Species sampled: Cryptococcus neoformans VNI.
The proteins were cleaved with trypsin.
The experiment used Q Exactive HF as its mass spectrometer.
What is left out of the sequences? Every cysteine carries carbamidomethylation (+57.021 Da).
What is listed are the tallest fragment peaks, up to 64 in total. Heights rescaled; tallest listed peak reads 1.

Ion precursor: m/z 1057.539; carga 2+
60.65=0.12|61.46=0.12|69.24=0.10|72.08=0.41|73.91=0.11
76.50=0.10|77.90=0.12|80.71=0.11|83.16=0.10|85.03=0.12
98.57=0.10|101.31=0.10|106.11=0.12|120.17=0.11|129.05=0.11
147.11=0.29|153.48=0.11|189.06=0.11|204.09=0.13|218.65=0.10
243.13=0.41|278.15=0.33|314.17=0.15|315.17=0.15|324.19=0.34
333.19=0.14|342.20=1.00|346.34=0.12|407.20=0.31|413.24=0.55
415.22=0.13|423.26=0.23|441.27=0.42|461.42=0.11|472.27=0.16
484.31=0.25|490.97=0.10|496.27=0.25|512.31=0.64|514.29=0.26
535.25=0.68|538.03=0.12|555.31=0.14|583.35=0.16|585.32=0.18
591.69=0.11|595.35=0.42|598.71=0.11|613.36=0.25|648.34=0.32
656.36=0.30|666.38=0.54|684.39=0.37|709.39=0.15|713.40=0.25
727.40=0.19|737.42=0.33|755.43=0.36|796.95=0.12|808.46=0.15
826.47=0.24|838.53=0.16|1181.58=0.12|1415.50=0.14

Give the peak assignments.
147.11,y1 +K
278.15,y2 +M
407.20,y3 +E
535.25,y4 +Q
648.34,y5 +I
243.13,b2 +EL
342.20,b3 +V
441.27,b4 +V
512.31,b5 +A
613.36,b6 +T
684.39,b7 +A
755.43,b8 +A
826.47,b9 +A
324.19,b3-H2O
423.26,b4-H2O
595.35,b6-H2O
666.38,b7-H2O
737.42,b8-H2O
808.46,b9-H2O
484.31,a5
315.17,internal ATAA
72.08,imm V

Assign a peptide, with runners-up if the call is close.
ELVVATAAAAEDPEVIQEMK, 99%

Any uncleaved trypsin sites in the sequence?
The peptide contains none.

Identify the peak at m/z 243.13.
The ion b2 accounts for m/z 243.13: the first 2 residues (EL), charge 1+.

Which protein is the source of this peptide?
Aminopeptidase 2 (CNAG_04009, J9VLP9), residues 806 to 825.

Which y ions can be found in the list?
y1, y2, y3, y4 and y5.